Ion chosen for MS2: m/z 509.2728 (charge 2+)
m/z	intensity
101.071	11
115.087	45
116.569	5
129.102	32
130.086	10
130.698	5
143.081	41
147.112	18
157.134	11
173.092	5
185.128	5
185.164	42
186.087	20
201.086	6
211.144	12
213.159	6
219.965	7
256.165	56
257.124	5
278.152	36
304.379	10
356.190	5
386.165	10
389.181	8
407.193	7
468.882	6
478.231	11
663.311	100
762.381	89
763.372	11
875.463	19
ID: AAIVGQAEMK - 99%
PTMs: none
Elemental formula: C43H76N12O14S
Monoisotopic mass: 1016.5325 Da
Precursor mass error: -1.4 ppm
Explained intensity: 92%
Source protein: Mg-protoporphyrin IX chelatase (PCOR1329_LOCUS38964, A0ABN9TGR0)
Residues: 140-149
Measured neutral mass: 1016.531 Da
Peptide ends: one end was not made by the enzyme
Order not fixed by the main ion series: G5-Q6
Marked peaks: 663.311 y6; 762.381 y7; 256.165 b3; 115.087 a2; 185.164 int IV-CO; 143.081 b2; 278.152 y2; 129.102 y1-H2O; 186.087 int GQ; 875.463 y8; 147.112 y1; 478.231 y4; 157.134 int AI-CO; 101.071 imm Q; 130.086 y1-NH3; 386.165 int GQAE; 389.181 y3-H2O; 407.193 y3; 213.159 int IV; 201.086 int AE; 257.124 int GQA; 173.092 int AE-CO; 185.128 int AI; 356.190 int VGQA

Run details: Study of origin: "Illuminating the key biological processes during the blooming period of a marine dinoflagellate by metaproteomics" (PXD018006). The biological material was derived from Prorocentrum donghaiense. Metaproteomic comparison of field-collected cells of the bloom-forming marine dinoflagellate Prorocentrum donghaiense at non-bloom, mid-bloom and late-bloom stages, asking how high biomass growth is sustained under low CO2 and inorganic nutrients. The deposited runs appear to be high-pH fractions of peptide samples. Trypsin digestion, Strata-X C18 desalting, high-pH reversed-phase fractionation into 10 fractions, each analysed twice by nano-LC-MS/MS on a Q Exactive HF, data-dependent top-30 acquisition, label-free. Cleavage enzyme: trypsin. The fragmentation method was HCD, and the measurements were made on Q Exactive HF.